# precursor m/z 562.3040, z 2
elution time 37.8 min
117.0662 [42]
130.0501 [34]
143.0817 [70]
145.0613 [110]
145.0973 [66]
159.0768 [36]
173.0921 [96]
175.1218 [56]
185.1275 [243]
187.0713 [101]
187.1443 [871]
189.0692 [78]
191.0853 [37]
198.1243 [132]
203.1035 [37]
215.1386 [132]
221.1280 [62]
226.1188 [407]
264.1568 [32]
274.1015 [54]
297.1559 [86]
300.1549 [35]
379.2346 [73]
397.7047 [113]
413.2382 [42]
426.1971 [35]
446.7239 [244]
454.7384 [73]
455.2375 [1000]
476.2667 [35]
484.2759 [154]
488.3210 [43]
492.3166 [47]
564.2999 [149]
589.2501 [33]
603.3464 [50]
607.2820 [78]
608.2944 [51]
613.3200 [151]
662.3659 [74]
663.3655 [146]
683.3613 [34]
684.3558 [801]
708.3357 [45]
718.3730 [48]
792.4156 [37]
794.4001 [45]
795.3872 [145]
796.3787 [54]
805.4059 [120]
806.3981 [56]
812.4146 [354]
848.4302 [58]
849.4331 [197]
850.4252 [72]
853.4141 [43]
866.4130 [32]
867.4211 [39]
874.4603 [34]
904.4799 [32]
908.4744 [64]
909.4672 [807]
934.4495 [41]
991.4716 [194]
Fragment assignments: 185.1275 -> y1 +R(+10); 300.1549 -> y2 +D; 413.2382 -> y3 +L; 484.2759 -> y4 +A; 613.3200 -> y5 +E; 684.3558 -> y6 +A; 812.4146 -> y7 +Q; 909.4672 -> y8 +P; 455.2375 -> y8^2; 215.1386 -> b2 +TL; 794.4001 -> y7-H2O; 795.3872 -> y7-NH3; 397.7047 -> y7-H2O^2; 446.7239 -> y8-NH3^2; 187.1443 -> a2; 198.1243 -> int. PQ-CO; 226.1188 -> int. PQ; 297.1559 -> int. PQA; 426.1971 -> int. PQAE
Likeliest peptide: TLPQAEALDR(+10) [99%]
Chemical formula: C41[13C]6H80N10[15N]4O17 | Calculated monoisotopic mass: 1122.5909 Da | Error: +2.3 ppm | Share of listed intensity explained: 66% | Cleavages seen: 8 of 9 | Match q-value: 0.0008 | Organism: Homo sapiens | Precursor neutral mass: 1122.593 Da | Residues whose order the peaks leave open: T1-L2

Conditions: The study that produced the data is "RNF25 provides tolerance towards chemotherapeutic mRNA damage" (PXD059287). The sample derives from Homo sapiens. Conditions of this sample: strain: HAP1; material: cells; dose: 5 µM; time: 4 hours; extract: diGly (ubiquitin remnant) peptide enrichment. Digestion enzyme: trypsin. Spectra were recorded on Q Exactive Plus using HCD fragmentation.